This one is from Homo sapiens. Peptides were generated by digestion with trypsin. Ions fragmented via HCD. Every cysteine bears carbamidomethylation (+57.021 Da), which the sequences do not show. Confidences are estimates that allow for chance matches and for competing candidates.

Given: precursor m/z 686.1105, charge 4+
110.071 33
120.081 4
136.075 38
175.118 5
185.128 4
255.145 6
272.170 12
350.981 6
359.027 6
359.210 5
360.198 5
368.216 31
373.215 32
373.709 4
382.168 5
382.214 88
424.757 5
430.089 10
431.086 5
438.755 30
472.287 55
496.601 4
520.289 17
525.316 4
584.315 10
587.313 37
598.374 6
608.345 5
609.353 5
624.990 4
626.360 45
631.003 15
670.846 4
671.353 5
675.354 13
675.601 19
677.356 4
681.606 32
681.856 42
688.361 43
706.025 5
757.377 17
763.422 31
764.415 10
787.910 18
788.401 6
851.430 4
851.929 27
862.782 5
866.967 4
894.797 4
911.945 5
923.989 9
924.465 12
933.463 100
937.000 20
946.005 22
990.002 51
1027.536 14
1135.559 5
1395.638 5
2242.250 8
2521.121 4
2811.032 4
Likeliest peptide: RPITGTHLYQYRVFGTYTDVTPR
ID confidence: very strong
Other contenders: none
Formula: C125H189N35O35 | Calculated monoisotopic mass: 2740.4085 Da | Precursor mass error: +1.6 ppm | Bond coverage: 14 of 22 | Protein's organism: Homo sapiens | Order not fixed by the main ion series: R1-G5, Y11-F14, G15-T16
Fragment ions: y1 (175.12), y2 (272.17), y3 (373.22), y4 (472.29), y5 (587.31), y6 (688.36), y7 (851.43), y13++ (787.91), y14++ (851.93), y15++ (933.46), y16++ (990.00), y17+++ (706.03), b5 (525.32), b6 (626.36), b7 (763.42), b7++ (382.21), b7+++ (255.15), b8++ (438.76), b9++ (520.29), b10++ (584.32), b14++ (866.97), b16++ (946.01), b16+++ (631.00), b17++ (1027.54), b19++ (1135.56), b19+++ (757.38), y15-H2O++ (924.47), b6-H2O (608.35), b16-H2O++ (937.00), prec-H2O++++ (681.61), prec-NH3++++ (681.86), H immonium (110.07), F immonium (120.08), Y immonium (136.08)